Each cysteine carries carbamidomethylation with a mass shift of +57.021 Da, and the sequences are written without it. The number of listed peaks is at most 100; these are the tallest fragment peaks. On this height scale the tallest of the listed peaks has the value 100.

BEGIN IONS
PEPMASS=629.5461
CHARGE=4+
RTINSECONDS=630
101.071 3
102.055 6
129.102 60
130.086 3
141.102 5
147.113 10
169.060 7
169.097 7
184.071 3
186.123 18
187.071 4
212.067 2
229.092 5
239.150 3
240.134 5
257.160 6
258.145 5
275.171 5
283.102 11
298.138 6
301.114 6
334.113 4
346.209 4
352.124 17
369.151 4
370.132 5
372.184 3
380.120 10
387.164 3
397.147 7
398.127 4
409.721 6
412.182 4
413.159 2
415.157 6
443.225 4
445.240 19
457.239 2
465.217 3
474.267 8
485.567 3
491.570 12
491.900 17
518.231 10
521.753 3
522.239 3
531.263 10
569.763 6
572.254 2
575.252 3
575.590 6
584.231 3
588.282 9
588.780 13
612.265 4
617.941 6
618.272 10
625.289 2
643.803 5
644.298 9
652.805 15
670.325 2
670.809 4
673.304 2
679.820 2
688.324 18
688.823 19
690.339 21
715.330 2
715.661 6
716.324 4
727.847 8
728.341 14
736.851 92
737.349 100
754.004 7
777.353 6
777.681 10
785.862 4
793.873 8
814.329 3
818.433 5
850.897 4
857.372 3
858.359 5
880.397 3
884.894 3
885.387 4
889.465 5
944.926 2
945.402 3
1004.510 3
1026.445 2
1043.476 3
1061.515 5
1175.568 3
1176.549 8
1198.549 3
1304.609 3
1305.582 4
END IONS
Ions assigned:
m/z 147.113: y1
m/z 275.171: y2
m/z 346.209: y3
m/z 474.267: y4
m/z 690.339: y6
m/z 818.433: y7
m/z 409.721: y7++
m/z 889.465: y8
m/z 445.240: y8++
m/z 1004.510: y9
m/z 1061.515: y10
m/z 531.263: y10++
m/z 1175.568: y11
m/z 588.282: y11++
m/z 1304.609: y12
m/z 652.805: y12++
m/z 688.324: y13++
m/z 736.851: y14++
m/z 491.570: y14+++
m/z 793.873: y15++
m/z 715.330: y21+++
m/z 777.353: y23+++
m/z 186.123: b2
m/z 257.160: b3
m/z 372.184: b4
m/z 443.225: b5
m/z 465.217: b10++
m/z 1043.476: b11
m/z 522.239: b11++
m/z 670.809: b14++
m/z 129.102: y1-H2O
m/z 130.086: y1-NH3
m/z 258.145: y2-NH3
m/z 457.239: y4-NH3
m/z 673.304: y6-NH3
m/z 643.803: y12-H2O++
m/z 644.298: y12-NH3++
m/z 679.820: y13-NH3++
m/z 727.847: y14-H2O++
m/z 728.341: y14-NH3++
m/z 169.097: b2-NH3
m/z 239.150: b3-H2O
m/z 240.134: b3-NH3
m/z 1026.445: b11-NH3
m/z 625.289: parent-NH3++++
m/z 187.071: internal AD
m/z 283.102: internal ENG-H2O
m/z 298.138: internal PAE
m/z 301.114: internal ENG
m/z 412.182: internal NPAE
m/z 584.231: internal PAENGD
m/z 101.071: imm(Q)
m/z 102.055: imm(E)
m/z 491.900: y14+++ isotope
m/z 588.780: y11++ isotope
m/z 688.823: y13++ isotope
m/z 737.349: y14++ isotope
m/z 777.681: y23+++ isotope
Peptide call: GKADAGKEGN[Deamidated]NPAENGDAKTDQAQK [95%]; or GKADAGKEGNN[Deamidated]PAENGDAKTDQAQK [5%]
The doubt is over which residue is modified.
Modified residues: deamidation on N10 | Elemental formula: C100H163N33O43 | Mass error: -1.2 ppm | Explained intensity: 76% | Bond coverage: 18 of 24 | Protein: Non-histone chromosomal protein HMG-17 (HMGN2, P05204) | Location: 58-82 | Measured neutral mass: 2514.155 Da | Order taken from the database: G1-K2, G6-N10, T20-D21

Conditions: Sample: Homo sapiens. Digested with trypsin. Precursors were fragmented using HCD.